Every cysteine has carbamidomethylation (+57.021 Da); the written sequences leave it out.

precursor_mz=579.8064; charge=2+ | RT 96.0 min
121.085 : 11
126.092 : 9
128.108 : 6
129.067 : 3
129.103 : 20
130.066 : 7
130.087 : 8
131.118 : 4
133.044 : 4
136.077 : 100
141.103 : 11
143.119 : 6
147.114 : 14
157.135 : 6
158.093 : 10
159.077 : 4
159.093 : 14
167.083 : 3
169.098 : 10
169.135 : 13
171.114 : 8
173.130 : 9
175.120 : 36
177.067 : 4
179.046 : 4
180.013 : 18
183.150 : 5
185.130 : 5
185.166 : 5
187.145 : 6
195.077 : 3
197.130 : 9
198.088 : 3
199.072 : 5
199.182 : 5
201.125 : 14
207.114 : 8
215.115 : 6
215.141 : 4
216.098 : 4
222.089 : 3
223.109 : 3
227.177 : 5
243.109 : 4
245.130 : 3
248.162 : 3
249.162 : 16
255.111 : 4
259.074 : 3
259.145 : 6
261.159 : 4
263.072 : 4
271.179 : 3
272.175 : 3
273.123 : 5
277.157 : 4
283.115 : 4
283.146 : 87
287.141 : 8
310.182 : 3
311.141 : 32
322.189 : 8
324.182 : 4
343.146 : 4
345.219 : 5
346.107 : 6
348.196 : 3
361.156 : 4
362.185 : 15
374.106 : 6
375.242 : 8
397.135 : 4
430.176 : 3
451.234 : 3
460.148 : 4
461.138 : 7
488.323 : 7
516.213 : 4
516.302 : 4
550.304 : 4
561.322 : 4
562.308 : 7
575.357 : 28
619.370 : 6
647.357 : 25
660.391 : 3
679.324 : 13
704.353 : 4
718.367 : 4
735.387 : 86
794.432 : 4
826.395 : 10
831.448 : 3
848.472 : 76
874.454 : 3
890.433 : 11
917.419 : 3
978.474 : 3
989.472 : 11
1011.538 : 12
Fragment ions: 175.120 is y1 +R; 375.242 is y3 +SL; 488.323 is y4 +L; 575.357 is y5 +S; 735.387 is y6 +C; 848.472 is y7 +I; 1011.538 is y8 +Y; 311.141 is b2 +FY; 158.093 is y1-NH3; 271.179 is y2-NH3; 718.367 is y6-NH3; 831.448 is y7-NH3; 283.146 is a2; 173.130 is internal SL-CO; 201.125 is internal SL; 249.162 is internal YI-CO; 277.157 is internal YI; 343.146 is internal ICS-H2O; 361.156 is internal ICS; 133.044 is C(cam) immonium; 136.077 is Y immonium
Candidate peptides:
  FYICSLSLR | very high
Mass error: +6.8 ppm
Explained intensity: 52%
Cleavages seen: 7 of 8

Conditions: The sample was sourced from Bombyx mori. Conditions of this sample: material: whole animal; time: egg, freshly laid (white); stage: egg. For digestion, trypsin was used. Fragmentation by HCD; spectra measured on Orbitrap Exploris 480.